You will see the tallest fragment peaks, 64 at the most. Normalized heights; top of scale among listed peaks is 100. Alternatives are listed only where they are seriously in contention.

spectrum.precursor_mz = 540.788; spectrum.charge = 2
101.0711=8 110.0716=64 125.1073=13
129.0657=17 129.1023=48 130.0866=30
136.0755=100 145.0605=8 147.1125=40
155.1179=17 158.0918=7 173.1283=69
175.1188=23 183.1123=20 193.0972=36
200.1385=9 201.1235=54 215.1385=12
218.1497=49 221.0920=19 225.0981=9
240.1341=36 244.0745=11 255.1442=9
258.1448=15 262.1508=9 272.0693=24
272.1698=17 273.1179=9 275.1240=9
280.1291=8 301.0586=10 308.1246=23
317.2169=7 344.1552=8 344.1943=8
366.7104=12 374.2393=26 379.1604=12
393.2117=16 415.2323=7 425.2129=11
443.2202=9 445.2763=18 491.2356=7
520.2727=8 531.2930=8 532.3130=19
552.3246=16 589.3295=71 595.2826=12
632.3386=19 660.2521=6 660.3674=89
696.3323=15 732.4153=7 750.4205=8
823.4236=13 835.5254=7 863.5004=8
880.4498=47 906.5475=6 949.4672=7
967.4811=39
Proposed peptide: LSGYAGSAGVAK - 99%
PTMs: none; Formula: C47H77N13O16; Bonds covered: 11 of 11; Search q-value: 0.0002; Observed mass: 1079.561 Da; Residues the ladder does not order: none
Annotation: immonium Y (136.0755), y8 (660.3674), y7 (589.3295), a2 (173.1283), b2 (201.1235), y2 (218.1497), y1-18 (129.1023), y10 (880.4498), y1 (147.1125), y11 (967.4811), b3-18 (240.1341), internal GY-28 (193.0972), y1-17 (130.0866), y4 (374.2393), internal SGY (308.1246), b2-18 (183.1123), y6 (532.3130), internal GY (221.0920), y5 (445.2763), internal AG (129.0657), b3 (258.1448), y9 (823.4236), internal SGYA (379.1604), y2-18 (200.1385), internal GSAG (273.1179), internal AG-28 (101.0711), internal SG (145.0605), y3 (317.2169), y11-18 (949.4672)

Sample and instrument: Digestion protease: trypsin. These are HCD spectra acquired on Q Exactive HF.